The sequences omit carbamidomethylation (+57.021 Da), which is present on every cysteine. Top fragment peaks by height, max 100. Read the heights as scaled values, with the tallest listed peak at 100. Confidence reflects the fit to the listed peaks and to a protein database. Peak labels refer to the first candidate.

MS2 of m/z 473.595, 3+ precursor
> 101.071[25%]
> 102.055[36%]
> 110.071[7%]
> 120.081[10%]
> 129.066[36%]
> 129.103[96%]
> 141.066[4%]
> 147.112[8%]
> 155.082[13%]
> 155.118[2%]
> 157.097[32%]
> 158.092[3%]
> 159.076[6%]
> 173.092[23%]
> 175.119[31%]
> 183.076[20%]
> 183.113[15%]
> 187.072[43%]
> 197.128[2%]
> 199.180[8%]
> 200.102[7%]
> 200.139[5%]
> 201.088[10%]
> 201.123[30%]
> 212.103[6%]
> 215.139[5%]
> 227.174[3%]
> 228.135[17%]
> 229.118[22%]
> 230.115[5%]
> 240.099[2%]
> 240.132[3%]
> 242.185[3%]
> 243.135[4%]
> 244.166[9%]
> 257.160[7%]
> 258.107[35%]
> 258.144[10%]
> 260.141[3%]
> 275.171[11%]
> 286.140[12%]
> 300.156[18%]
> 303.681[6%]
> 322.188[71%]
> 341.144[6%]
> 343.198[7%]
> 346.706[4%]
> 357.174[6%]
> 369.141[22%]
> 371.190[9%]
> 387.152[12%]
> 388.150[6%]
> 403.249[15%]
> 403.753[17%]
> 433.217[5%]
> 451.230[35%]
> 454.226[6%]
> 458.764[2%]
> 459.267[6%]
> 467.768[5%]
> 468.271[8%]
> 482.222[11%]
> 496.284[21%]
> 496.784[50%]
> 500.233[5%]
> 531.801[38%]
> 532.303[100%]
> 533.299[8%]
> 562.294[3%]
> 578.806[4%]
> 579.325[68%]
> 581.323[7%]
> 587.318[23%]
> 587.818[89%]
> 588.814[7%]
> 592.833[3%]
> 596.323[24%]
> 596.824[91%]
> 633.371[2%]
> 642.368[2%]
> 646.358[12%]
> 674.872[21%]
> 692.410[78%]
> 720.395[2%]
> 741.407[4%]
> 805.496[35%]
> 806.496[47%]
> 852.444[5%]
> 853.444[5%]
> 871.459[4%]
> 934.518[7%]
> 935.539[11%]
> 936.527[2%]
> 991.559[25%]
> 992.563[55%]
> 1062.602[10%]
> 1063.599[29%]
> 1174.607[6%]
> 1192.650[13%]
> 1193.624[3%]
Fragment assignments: 175.119: y1, 322.188: y2, 451.230: y3, 579.325: y4, 692.410: y5, 346.706: y5²⁺, 805.496: y6, 403.249: y6²⁺, 467.768: y7²⁺, 991.559: y8, 496.284: y8²⁺, 1062.602: y9, 531.801: y9²⁺, 596.323: y10²⁺, 129.066: b2, 228.135: b3, 357.174: b4, 158.092: y1-NH3, 433.217: y3-H2O, 562.294: y4-NH3, 458.764: y7-H2O²⁺, 1174.607: y10-NH3, 587.318: y10-H2O²⁺, 101.071: a2, 200.139: a3, 240.099: internal-EAG-H2O, 258.107: internal-EAG, 286.140: internal-GVE, 300.156: internal-VEA, 371.190: internal-AGEI, 387.152: internal-EAGE, 102.055: immonium E, 120.081: immonium F
Interpretation: AGVEAGEILKEFR, probability 99%
Molecular formula: C63H103N17O20; Monoisotopic mass: 1417.7565 Da; Matched intensity: 40%; Bond coverage: 11 of 12; Observed mass: 1417.763 Da; Order not shown by the fragments: A1-G2

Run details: Source organism: Burkholderia sp. H5.7(2011). Experimental condition: strain: SRS-46; genome: SAMN08567954; material: cells; treatment: untreated (no uranium); dose: 0 µM uranium; time: 1 day; medium: 4 M medium with 0.04% yeast extract. Protease for the digest: trypsin. Analysis was carried out on Q Exactive.